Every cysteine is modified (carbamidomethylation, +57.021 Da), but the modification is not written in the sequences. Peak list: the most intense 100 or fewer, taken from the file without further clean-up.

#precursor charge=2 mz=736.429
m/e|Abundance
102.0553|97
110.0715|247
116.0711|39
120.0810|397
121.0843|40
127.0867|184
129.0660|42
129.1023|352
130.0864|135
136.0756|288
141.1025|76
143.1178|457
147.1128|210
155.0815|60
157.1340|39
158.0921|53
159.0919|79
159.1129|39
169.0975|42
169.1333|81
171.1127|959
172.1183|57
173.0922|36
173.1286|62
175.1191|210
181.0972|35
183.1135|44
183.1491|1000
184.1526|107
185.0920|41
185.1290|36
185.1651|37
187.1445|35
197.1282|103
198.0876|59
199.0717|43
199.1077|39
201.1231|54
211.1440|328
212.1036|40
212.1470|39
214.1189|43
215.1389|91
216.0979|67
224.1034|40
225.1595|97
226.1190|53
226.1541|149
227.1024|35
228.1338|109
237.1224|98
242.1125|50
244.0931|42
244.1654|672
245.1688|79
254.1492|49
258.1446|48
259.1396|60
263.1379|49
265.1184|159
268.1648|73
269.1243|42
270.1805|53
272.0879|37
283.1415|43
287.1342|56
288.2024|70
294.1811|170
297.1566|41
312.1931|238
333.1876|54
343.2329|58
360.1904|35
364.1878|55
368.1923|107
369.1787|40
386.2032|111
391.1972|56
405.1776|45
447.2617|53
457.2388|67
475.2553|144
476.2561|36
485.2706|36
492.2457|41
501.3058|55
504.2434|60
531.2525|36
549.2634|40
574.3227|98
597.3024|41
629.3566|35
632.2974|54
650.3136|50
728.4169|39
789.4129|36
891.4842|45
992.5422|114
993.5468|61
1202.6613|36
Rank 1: VAVPITYVQSAVPK, probability 0.99
Molecular formula: C69H114N16O19 | Matched intensity: 46% | Bond coverage: 10 of 13 | Precursor neutral mass: 1470.843 Da | Termini: one end was not made by the enzyme | Residues whose order the peaks leave open: V1-A2, P4-I5, S10-A11
Explained peaks:
| m/z | ion |
|---|---|
| 129.1023 | y1-H2O |
| 130.0864 | y1-NH3 |
| 136.0756 | imm. Y |
| 143.1178 | a2 |
| 147.1128 | y1 |
| 171.1127 | b2 |
| 172.1183 | b2+i |
| 226.1541 | y2-H2O |
| 244.1654 | y2 |
| 245.1688 | y2+i |
| 258.1446 | int. SAV |
| 268.1648 | int. AVP |
| 269.1243 | int. QSA-H2O |
| 270.1805 | b3 |
| 287.1342 | int. QSA |
| 294.1811 | int. PIT-H2O |
| 312.1931 | int. PIT |
| 343.2329 | y3 |
| 364.1878 | int. TYV |
| 386.2032 | int. VQSA |
| 391.1972 | int. YVQ |
| 475.2553 | int. PITY |
| 476.2561 | int. PITY+i |
| 492.2457 | int. TYVQ |
| 501.3058 | y5 |
| 574.3227 | int. PITYV |
| 629.3566 | y6 |
| 728.4169 | y7 |
| 891.4842 | y8 |
| 992.5422 | y9 |
| 993.5468 | y9+i |
| 1202.6613 | y11 |

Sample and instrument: enzyme=trypsin. How were the ions fragmented? By HCD.